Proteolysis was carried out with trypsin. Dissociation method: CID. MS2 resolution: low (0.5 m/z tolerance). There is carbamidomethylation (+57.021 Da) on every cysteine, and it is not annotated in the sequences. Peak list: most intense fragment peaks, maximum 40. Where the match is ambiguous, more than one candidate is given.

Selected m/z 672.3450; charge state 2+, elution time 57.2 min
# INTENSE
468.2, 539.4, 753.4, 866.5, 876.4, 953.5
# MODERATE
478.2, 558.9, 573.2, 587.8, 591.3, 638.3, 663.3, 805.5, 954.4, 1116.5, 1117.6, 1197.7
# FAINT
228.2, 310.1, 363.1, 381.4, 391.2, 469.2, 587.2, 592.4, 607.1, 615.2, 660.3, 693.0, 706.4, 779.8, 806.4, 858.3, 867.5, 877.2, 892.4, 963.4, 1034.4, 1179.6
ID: GGLYSLDVASAYK [99%]
Modifications: none
Cleavages seen: 11 of 12
Residues the ladder does not order: none
Identified fragments:
mz,ion
953.5,y9
468.2,y4
753.4,y7
876.4,b9
866.5,y8
539.4,y5
663.3,precursor-18^2
1197.7,b12
954.4,y9 iso1
1116.5,y10
558.9,y10^2
573.2,b6-18
478.2,b5
638.3,y6
1117.6,y10 iso1
805.5,b8
591.3,b6
363.1,a4 or y3-18
1034.4,b11
391.2,b4
706.4,b7
963.4,b10
381.4,y3
228.2,b3
806.4,b8 iso1
615.2,y11^2
858.3,b9-18
310.1,y2
592.4,b6 iso1
1179.6,b12-18
469.2,y4 iso1
867.5,y8 iso1
877.2,b9 iso1